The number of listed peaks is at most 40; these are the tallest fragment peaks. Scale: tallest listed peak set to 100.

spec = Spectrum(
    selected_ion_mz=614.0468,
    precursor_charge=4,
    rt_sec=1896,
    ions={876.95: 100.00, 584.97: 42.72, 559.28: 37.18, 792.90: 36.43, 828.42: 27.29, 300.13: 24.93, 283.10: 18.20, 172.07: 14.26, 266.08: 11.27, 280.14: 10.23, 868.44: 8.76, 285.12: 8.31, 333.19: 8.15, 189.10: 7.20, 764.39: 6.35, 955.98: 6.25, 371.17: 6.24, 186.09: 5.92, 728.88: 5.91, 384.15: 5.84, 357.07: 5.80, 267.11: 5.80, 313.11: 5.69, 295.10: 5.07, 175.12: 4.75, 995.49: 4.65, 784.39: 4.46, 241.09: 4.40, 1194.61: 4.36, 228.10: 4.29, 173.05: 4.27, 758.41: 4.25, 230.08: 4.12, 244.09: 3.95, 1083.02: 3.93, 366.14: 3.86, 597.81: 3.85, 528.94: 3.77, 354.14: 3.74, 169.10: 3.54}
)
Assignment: NGQAGDGTPAGAANRVEEAKPEASR
How sure: 99%
Modifications: none
Error: -4.5 ppm
Intensity explained: 82%
Cleavages seen: 13 of 24
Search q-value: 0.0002
Precursor neutral mass: 2452.158 Da
Annotation: 175.12: y1, 333.19: y3, 559.28: y5, 280.14: y5^2, 758.41: y7, 728.88: y13^2, 764.39: y14^2, 792.90: y15^2, 528.94: y15^3, 828.42: y16^2, 876.95: y17^2, 584.97: y17^3, 955.98: y19^2, 172.07: b2, 300.13: b3, 371.17: b4, 784.39: y15-17^2, 868.44: y17-17^2, 283.10: b3-17, 354.14: b4-17, 169.10: int(PA), 173.05: int(GD), 186.09: int(GQ), 230.08: int(GDG), 244.09: int(AGD)

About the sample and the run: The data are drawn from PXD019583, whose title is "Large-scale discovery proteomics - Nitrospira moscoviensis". Taxonomy: Nitrospira moscoviensis. Conditions of this sample: run type: fraction series; strain: M-1; genome: NZ_CP011801.1; material: cells; medium: NOB mineral salts medium with nitrite; setting: membrane bioreactor, steady state; extract: soluble protein fraction, high pH reversed-phase fractionated; fraction: high pH fraction 2. Proteins were subjected to digestion with trypsin. Spectra from Q Exactive.